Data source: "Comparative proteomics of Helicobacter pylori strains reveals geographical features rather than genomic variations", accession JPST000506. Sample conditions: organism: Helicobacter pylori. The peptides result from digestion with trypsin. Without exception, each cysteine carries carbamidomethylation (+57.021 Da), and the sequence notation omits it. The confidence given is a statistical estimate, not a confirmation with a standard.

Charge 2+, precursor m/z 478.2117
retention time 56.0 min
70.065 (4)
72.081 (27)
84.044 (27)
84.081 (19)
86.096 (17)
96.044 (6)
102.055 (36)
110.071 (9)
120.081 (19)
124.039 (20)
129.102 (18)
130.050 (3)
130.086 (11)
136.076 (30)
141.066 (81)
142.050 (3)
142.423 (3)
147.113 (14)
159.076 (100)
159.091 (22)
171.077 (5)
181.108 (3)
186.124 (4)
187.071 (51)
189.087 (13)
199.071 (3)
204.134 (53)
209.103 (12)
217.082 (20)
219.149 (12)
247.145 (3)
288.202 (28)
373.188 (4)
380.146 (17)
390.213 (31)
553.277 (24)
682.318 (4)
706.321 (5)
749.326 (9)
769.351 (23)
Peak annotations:
| m/z | ion |
|---|---|
| 147.113 | y1 |
| 204.134 | y2 |
| 390.213 | y3 |
| 553.277 | y4 |
| 682.318 | y5 |
| 769.351 | y6 |
| 187.071 | b2 |
| 129.102 | y1-H2O |
| 130.086 | y1-NH3 |
| 186.124 | y2-H2O |
| 373.188 | y3-NH3 |
| 159.076 | a2 |
| 189.087 | ES-CO internal |
| 199.071 | ES-H2O internal |
| 217.082 | ES internal |
| 380.146 | SEY internal |
| 84.044 | immonium E-H2O |
| 84.081 | immonium K-NH3 |
| 102.055 | immonium E |
| 136.076 | immonium Y |
| 159.091 | immonium W |
Putative IDs: {"GESEYWGK": "firm"}
PTMs: none
Molecular formula: C43H58N10O15
Error: +0.6 ppm
Protein match: Thioredoxin reductase (trxB, P56431)
Observed mass: 954.409 Da